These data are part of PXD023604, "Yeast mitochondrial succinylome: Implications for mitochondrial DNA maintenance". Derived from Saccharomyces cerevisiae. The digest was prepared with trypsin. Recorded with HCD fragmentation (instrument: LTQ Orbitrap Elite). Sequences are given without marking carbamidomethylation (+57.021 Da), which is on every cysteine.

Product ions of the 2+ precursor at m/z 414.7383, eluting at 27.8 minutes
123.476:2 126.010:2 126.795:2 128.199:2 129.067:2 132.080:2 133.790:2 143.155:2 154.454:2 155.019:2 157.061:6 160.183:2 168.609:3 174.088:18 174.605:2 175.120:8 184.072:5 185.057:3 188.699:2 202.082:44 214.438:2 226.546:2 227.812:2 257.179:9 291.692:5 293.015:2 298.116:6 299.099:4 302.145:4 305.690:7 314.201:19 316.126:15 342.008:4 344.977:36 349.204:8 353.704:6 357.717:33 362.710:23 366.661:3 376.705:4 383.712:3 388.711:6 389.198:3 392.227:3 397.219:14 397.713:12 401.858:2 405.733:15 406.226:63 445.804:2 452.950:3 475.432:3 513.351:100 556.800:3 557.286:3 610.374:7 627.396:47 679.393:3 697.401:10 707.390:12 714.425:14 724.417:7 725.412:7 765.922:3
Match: NSNPLKR (0.75)
Measured neutral mass: 827.462 Da
Marked peaks: 513.351 (y4), 406.226 (p-NH3++), 627.396 (y5), 202.082 (b2), 357.717 (y6++), 314.201 (y5++), 174.088 (a2), 316.126 (b3), 405.733 (p-H2O++), 714.425 (y6), 697.401 (y6-NH3), 257.179 (y4++), 349.204 (y6-NH3++), 175.120 (y1), 610.374 (y5-NH3), 305.690 (y5-NH3++), 298.116 (b3-H2O), 184.072 (b2-H2O), 299.099 (b3-NH3), 185.057 (b2-NH3)